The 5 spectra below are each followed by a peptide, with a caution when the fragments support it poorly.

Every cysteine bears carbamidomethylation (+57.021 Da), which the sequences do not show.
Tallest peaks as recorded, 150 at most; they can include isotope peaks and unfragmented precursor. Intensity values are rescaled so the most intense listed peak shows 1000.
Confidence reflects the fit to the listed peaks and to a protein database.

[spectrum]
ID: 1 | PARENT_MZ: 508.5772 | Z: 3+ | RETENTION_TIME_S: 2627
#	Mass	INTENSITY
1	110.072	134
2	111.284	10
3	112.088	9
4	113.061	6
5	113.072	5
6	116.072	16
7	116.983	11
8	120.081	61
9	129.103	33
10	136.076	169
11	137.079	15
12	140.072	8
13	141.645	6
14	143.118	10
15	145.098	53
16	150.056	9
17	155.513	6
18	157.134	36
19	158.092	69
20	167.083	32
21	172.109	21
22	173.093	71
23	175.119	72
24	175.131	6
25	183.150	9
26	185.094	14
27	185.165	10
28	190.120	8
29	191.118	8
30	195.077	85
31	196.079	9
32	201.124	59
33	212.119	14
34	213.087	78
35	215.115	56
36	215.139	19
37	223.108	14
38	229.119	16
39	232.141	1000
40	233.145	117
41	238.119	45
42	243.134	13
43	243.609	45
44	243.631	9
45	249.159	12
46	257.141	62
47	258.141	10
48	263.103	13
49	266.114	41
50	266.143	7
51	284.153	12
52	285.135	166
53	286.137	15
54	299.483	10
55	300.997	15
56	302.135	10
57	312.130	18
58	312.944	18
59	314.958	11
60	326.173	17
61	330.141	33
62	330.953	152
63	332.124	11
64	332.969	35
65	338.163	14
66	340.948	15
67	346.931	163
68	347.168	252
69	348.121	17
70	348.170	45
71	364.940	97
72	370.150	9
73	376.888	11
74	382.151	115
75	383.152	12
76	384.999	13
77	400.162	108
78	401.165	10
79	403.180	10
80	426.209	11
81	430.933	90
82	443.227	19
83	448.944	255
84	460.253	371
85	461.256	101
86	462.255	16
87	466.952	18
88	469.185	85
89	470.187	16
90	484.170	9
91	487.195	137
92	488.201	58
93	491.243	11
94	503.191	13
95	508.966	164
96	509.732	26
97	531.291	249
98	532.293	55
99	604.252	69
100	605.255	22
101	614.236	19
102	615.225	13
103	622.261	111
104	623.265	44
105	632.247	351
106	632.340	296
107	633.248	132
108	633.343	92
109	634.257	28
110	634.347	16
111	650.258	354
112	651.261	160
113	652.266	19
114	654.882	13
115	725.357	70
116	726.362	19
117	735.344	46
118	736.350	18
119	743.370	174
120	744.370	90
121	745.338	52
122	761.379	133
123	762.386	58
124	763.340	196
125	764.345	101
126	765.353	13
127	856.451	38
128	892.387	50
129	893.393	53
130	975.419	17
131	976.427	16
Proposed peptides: {"HFDSYIETALDGR": "confident"}
Chemical formula: C67H98N18O23 | Bond coverage: 11 of 12
Matched peaks:
232.141 → y2
460.253 → y4
650.258 → b5
632.247 → b5-H2O
632.340 → y6
347.168 → y3
531.291 → y5
763.340 → b6
743.370 → y7-H2O
136.076 → imm(Y)
285.135 → b2
651.261 → b5 isotope
487.195 → b4
110.072 → imm(H)
761.379 → y7
633.248 → b5-H2O isotope
233.145 → y2 isotope
382.151 → b3-H2O
622.261 → a5
400.162 → b3
461.256 → y4 isotope
764.345 → b6 isotope
633.343 → y6 isotope
744.370 → y7-H2O isotope
469.185 → b4-H2O
175.119 → y1
173.093 → internal TA
158.092 → y1-NH3
257.141 → a2
120.081 → imm(F)
201.124 → internal LD-CO
488.201 → b4 isotope
762.386 → y7 isotope
215.115 → y2-NH3
532.293 → y5 isotope
145.098 → internal TA-CO
893.393 → b7 isotope
745.338 → b6-H2O
892.387 → b7
735.344 → a6
348.170 → y3 isotope
623.265 → a5 isotope
856.451 → y8-H2O
330.141 → y3-NH3
634.257 → b5-H2O 2nd isotope
652.266 → b5 2nd isotope
443.227 → y4-NH3
215.139 → internal IE-CO
736.350 → a6 isotope
975.419 → b8-H2O
976.427 → b8-H2O isotope
229.119 → internal LD
470.187 → b4-H2O isotope
462.255 → y4 2nd isotope
634.347 → y6 2nd isotope
286.137 → b2 isotope
137.079 → imm(Y) isotope
243.134 → internal IE
263.103 → internal FD
765.353 → b6 2nd isotope
383.152 → b3-H2O isotope
401.165 → b3 isotope
302.135 → internal ETA
258.141 → a2 isotope
112.088 → imm(R-NH3)

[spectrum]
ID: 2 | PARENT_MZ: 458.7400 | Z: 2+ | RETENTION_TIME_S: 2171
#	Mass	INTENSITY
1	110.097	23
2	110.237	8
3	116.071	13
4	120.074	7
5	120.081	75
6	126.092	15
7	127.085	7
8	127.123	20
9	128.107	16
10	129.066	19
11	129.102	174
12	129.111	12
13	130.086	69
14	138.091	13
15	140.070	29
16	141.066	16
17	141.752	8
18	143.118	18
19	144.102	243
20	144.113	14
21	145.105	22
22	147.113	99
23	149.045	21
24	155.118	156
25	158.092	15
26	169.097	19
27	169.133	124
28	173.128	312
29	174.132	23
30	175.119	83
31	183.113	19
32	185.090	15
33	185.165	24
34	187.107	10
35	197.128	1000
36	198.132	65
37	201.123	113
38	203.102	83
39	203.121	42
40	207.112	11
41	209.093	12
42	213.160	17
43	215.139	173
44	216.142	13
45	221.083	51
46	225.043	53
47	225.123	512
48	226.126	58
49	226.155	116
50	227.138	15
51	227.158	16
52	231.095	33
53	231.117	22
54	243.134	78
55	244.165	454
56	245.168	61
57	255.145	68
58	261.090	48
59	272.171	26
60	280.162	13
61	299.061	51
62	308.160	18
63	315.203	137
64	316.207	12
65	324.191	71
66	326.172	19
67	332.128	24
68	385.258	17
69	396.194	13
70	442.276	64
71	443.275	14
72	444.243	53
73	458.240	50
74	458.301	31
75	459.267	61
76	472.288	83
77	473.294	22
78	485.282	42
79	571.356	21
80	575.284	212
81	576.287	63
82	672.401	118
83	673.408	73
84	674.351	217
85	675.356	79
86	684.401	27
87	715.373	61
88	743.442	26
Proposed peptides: {"[Acetyl]-SLVMEAPK": "fairly confident"}
Chemical formula: C40H69N9O13S | Bond coverage: 6 of 7
Matched peaks:
225.123 → b2-H2O
244.165 → y2
674.351 → y6
575.284 → y5
129.102 → y1-H2O
215.139 → a2
315.203 → y3
226.155 → y2-H2O
147.113 → y1
675.356 → y6 isotope
243.134 → b2
324.191 → b3-H2O
130.086 → y1-NH3
576.287 → y5 isotope
245.168 → y2 isotope
226.126 → b2-H2O isotope
444.243 → y4
332.128 → internal MEA
227.158 → y2-H2O isotope
227.138 → y2-NH3
216.142 → a2 isotope
316.207 → y3 isotope

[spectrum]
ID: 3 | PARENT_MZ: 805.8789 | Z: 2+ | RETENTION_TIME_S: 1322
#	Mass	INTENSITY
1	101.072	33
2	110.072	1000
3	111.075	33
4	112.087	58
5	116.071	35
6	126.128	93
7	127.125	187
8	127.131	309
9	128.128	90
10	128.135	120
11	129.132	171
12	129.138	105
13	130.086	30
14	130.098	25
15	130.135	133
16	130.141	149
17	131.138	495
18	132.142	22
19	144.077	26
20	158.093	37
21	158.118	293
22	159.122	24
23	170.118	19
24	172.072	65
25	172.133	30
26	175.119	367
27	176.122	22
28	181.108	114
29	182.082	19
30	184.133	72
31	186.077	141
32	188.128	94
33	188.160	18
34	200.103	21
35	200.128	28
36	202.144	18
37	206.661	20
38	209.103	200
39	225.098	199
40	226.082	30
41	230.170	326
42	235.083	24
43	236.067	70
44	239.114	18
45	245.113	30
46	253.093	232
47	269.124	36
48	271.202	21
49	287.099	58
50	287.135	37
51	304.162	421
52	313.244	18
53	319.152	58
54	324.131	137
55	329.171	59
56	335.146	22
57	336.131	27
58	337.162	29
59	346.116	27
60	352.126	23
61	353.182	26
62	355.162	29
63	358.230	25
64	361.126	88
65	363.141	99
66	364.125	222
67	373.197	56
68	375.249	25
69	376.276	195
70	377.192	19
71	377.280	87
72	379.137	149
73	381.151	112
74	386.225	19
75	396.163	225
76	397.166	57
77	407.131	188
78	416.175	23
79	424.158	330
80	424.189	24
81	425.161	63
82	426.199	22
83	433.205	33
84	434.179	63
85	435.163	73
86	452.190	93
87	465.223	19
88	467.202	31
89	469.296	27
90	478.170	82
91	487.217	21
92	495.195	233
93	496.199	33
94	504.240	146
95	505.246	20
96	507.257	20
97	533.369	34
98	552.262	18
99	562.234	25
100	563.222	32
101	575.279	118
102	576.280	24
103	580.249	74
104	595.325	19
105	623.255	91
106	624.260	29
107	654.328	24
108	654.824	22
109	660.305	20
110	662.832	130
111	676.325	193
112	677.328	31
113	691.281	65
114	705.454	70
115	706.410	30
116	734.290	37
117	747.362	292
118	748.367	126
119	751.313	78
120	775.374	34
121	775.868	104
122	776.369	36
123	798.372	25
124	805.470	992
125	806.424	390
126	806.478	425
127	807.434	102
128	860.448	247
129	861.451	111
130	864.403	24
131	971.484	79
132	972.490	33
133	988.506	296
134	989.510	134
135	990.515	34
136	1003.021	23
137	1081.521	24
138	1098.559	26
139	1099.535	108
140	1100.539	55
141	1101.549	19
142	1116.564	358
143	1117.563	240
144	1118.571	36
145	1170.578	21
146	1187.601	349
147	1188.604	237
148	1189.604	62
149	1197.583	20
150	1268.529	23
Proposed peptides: {"[Carbamyl]-QDHAQQLATAAEER": "confident"}
Chemical formula: C64H103N23O26 | Bond coverage: 13 of 13
Matched peaks:
110.072 → imm(H)
304.162 → y2
175.119 → y1
1116.564 → y10
1187.601 → y11
424.158 → b3
988.506 → y9
747.362 → y7
860.448 → y8
1117.563 → y10 isotope
1188.604 → y11 isotope
495.195 → b4
253.093 → internal DH
396.163 → a3
209.103 → internal HA
225.098 → internal DH-CO
676.325 → y6
407.131 → b3-NH3
504.240 → y4
324.131 → internal DHA
989.510 → y9 isotope
662.832 → y12^2
748.367 → y7 isotope
575.279 → y5
181.108 → internal HA-CO
861.451 → y8 isotope
1099.535 → y10-NH3
452.190 → internal DHAQ
623.255 → b5
478.170 → b4-NH3
971.484 → y9-NH3
751.313 → b6
172.072 → b1
425.161 → b3 isotope
1189.604 → y11 2nd isotope
287.099 → b2
112.087 → imm(R-NH3)
397.166 → a3 isotope
1100.539 → y10-NH3 isotope
734.290 → b6-NH3
158.093 → y1-NH3
287.135 → y2-NH3
1118.571 → y10 2nd isotope
990.515 → y9 2nd isotope
496.199 → b4 isotope
111.075 → imm(H) isotope
101.072 → imm(Q)
433.205 → y3
972.490 → y9-NH3 isotope
467.202 → a4
677.328 → y6 isotope
624.260 → b5 isotope
337.162 → internal HAQ
1098.559 → y10-H2O
144.077 → a1
576.280 → y5 isotope
424.189 → b7-NH3^2
864.403 → b7
416.175 → y3-NH3
176.122 → y1 isotope
487.217 → y4-NH3
1170.578 → y11-NH3
200.103 → internal AQ
505.246 → y4 isotope
465.223 → internal HAQQ
1101.549 → y10-NH3 2nd isotope

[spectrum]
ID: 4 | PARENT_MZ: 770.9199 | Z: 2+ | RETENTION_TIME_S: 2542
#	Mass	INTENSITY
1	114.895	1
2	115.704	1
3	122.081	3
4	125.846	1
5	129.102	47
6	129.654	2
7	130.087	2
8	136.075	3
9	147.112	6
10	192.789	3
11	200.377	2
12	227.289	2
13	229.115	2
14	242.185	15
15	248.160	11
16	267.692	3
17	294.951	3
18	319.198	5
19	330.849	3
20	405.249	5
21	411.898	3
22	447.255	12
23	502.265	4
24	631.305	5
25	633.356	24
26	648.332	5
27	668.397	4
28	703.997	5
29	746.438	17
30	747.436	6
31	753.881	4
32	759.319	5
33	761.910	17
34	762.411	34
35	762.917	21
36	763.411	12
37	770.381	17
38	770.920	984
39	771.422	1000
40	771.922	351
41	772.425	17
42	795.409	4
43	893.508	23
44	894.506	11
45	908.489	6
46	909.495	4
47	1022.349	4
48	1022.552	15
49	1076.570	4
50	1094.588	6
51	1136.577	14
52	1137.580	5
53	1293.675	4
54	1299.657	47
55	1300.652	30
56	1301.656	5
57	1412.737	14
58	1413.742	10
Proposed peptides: {"KIYNEFISVQATK": "confident"}
Chemical formula: C71H113N17O21 | Bond coverage: 11 of 12
Matched peaks:
771.422 → prec^2 isotope
770.920 → prec^2
771.922 → prec^2 2nd isotope
129.102 → y1-H2O
1299.657 → y11
762.411 → prec-NH3^2
1300.652 → y11 isotope
633.356 → y6
893.508 → y8
762.917 → prec-NH3^2 isotope
772.425 → prec^2 3rd isotope
746.438 → y7
761.910 → prec-H2O^2
1022.552 → y9
242.185 → b2
1412.737 → y12
447.255 → y4
248.160 → y2
894.506 → y8 isotope
1413.742 → y12 isotope
147.112 → y1
747.436 → y7 isotope
908.489 → b7
1094.588 → b9
405.249 → b3
1301.656 → y11 2nd isotope
319.198 → y3
631.305 → b5-NH3
648.332 → b5
1293.675 → b11
909.495 → b7 isotope
502.265 → b4-NH3
795.409 → b6
1076.570 → b9-H2O
136.075 → imm(Y)
130.087 → y1-NH3

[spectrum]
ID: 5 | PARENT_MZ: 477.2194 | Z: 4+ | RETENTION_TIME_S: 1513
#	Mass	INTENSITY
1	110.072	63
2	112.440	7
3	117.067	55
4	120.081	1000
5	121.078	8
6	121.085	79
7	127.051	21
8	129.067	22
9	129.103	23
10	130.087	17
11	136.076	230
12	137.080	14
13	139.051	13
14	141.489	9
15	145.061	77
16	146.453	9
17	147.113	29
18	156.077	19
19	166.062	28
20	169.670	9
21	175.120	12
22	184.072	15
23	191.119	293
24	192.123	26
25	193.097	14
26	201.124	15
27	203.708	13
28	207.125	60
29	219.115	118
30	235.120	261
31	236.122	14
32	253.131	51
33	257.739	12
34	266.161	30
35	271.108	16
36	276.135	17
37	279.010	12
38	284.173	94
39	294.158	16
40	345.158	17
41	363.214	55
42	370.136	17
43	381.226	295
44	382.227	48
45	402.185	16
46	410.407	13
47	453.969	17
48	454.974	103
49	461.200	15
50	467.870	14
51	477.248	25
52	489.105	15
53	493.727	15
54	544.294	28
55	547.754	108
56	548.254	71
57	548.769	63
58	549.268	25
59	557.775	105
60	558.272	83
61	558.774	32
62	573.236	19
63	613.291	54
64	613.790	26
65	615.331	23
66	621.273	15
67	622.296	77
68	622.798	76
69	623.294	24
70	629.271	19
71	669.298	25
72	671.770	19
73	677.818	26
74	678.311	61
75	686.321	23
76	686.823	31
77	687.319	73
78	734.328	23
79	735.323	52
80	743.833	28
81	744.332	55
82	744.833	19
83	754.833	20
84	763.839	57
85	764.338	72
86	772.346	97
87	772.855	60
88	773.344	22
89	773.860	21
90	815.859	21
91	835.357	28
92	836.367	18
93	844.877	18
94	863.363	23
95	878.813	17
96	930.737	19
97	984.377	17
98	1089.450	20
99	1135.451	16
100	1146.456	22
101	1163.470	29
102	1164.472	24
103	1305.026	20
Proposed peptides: {"FAGSGNEEN[Deamidated]RNNAYPHK": "doubtful", "FAGSGNEENRNN[Deamidated]AYPHK": "doubtful", "FAGSGNEENRN[Deamidated]NAYPHK": "doubtful"}
Matched peaks (best match):
120.081 → imm(F)
381.226 → y3
191.119 → y3^2
235.120 → internal PH
136.076 → imm(Y)
219.115 → b2
557.775 → y9^2
772.346 → y13^2
284.173 → y2
558.272 → y9^2 isotope
121.085 → imm(F) isotope
622.296 → y10^2
145.061 → internal GS
622.798 → y10^2 isotope
764.338 → y13-NH3^2 isotope
110.072 → imm(H)
678.311 → y11-NH3^2
207.125 → internal PH-CO
772.855 → y13^2 isotope
763.839 → y13-NH3^2
363.214 → y3-H2O
117.067 → internal GS-CO
613.291 → y10-H2O^2
735.323 → y12-NH3^2
382.227 → y3 isotope
558.774 → y9^2 2nd isotope
686.823 → y11^2
266.161 → y2-H2O
147.113 → y1
743.833 → y12^2
835.357 → y15-H2O^2
544.294 → y4
677.818 → y11-H2O^2
613.790 → y10-H2O^2 isotope
129.103 → y1-H2O
615.331 → y5
129.067 → internal AG
127.051 → internal GS-H2O
815.859 → y14^2
345.158 → b4-H2O
130.087 → y1-NH3
276.135 → b3
402.185 → b5-H2O
137.080 → imm(Y) isotope
236.122 → internal PH isotope

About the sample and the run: The sample material stems from Homo sapiens. The peptides come from proteins digested with trypsin. The fragmentation method was HCD.